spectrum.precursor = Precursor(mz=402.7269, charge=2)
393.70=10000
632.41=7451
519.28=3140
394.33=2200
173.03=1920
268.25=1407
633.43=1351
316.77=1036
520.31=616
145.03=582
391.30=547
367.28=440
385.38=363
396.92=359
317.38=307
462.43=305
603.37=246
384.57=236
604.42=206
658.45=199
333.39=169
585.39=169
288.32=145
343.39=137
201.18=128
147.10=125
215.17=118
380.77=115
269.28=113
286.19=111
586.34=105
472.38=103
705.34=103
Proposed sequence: ATIGEVSK (confidence 0.99)
Mods: none | Elemental formula: C34H61N9O13 | Intensity explained: 82% | Cleavages seen: 4 of 7
Assignments: 393.70 = precursor-H2O(2+), 632.41 = y6, 519.28 = y5, 173.03 = b2, 268.25 = b3-H2O, 633.43 = y6 M+1, 316.77 = y6(2+), 520.31 = y5 M+1, 145.03 = a2, 367.28 = y7(2+), 462.43 = y4

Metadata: The study covers Bathymodiolus thermophilus and Bathymodiolus azoricus. Protein cleavage by trypsin. Low-resolution MS/MS; allow 0.5 m/z on fragment masses.